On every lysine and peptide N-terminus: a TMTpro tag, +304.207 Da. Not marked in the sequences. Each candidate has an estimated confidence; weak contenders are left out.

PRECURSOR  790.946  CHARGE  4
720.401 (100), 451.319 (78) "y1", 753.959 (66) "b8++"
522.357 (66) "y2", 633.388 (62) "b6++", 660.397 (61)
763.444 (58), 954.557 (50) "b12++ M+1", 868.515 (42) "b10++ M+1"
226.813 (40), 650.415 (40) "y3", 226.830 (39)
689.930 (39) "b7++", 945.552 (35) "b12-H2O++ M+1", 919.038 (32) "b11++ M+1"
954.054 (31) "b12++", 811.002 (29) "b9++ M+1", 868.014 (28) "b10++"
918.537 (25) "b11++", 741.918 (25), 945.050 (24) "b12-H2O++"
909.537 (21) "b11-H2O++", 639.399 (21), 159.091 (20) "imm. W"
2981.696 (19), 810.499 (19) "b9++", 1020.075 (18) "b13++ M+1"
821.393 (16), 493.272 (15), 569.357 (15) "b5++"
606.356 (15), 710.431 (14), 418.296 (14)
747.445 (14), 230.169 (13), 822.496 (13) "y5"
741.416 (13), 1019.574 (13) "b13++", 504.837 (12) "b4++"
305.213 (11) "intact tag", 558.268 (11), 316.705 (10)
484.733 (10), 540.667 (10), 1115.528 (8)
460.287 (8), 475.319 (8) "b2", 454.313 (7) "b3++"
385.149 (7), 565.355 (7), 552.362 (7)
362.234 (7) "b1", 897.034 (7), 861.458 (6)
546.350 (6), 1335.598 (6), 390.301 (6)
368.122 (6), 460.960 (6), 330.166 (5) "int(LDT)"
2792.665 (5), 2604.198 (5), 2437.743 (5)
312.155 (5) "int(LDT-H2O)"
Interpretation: GIKTEQLQLDTAMWDTAQAK (confidence 99%)
PTMs: only the fixed ones; Formula: C121[13C]21H233N29[15N]6O42S; Cleavages seen: 17 of 19; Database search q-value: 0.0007; Precursor neutral mass: 3159.755 Da; Order not fixed by the main ion series: W14-D15, T16-A17

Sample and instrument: For digestion, trypsin was used. Instrument: Orbitrap Fusion Lumos.